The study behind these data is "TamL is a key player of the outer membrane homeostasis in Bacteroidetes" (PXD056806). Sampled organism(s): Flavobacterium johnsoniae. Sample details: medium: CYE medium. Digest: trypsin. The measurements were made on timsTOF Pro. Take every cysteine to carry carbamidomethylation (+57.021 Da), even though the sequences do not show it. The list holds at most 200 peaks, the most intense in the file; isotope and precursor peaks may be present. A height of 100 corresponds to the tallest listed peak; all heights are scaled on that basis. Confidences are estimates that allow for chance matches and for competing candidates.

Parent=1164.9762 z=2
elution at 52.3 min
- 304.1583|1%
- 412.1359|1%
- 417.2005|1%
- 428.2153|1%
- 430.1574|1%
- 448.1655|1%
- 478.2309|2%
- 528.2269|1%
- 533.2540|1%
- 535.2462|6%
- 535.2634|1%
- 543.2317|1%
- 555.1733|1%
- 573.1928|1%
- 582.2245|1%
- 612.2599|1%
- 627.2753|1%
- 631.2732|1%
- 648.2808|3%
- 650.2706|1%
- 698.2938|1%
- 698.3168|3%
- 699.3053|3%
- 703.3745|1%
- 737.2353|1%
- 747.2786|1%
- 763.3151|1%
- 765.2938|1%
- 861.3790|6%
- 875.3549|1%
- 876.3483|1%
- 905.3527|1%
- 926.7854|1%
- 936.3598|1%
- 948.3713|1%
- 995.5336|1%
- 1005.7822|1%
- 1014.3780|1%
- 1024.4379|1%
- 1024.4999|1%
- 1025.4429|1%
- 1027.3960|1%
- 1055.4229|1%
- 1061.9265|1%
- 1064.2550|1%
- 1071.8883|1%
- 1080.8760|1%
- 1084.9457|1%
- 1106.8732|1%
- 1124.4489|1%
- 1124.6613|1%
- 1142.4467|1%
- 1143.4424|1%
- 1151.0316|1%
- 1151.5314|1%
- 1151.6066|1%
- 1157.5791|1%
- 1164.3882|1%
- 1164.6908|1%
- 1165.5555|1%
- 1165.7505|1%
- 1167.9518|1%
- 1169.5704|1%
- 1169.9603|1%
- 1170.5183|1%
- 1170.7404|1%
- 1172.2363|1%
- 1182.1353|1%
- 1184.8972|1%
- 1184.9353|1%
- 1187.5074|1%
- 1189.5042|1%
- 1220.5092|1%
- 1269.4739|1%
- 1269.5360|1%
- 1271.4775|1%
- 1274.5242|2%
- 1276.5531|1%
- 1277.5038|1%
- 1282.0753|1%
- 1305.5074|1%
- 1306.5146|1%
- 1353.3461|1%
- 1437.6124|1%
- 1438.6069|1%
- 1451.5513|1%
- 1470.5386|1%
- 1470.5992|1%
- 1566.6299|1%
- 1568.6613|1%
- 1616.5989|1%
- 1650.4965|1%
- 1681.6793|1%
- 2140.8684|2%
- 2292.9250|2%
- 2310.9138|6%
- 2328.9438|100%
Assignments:
ion	m/z
y2	304.1583
b4	417.2005
y4	478.2309
y5	535.2462
b7	648.2808
y6	698.3168
b8	763.3151
y7	861.3790
y16-NH3^2	948.3713
y17^2	1014.3780
y8	1024.4379
y8 13C	1025.4429
b10	1055.4229
y18-H2O^2	1061.9265
b11-H2O	1124.4489
b11	1142.4467
b11 13C	1143.4424
y9	1187.5074
y10	1274.5242
b12	1305.5074
b12 13C	1306.5146
y11	1437.6124
y12	1566.6299
y13	1681.6793
y18	2140.8684
precursor	2328.9438
Potential peptides:
  TSIDGSSDEYSYYYYGSSER 0.99
Theoretical neutral mass: 2327.9342 Da
Precursor mass error: +1.6 ppm
Matched intensity: 74%
Cleavages seen: 14 of 19
Source protein: Alpha-2-macroglobulin domain protein (SAMN05444388_101405, A0A1M5GGP9)
Protein positions: 1618-1637
Precursor neutral mass: 2327.938 Da
Stretches of unproven order: T1-S2, G5-S7, E19-R20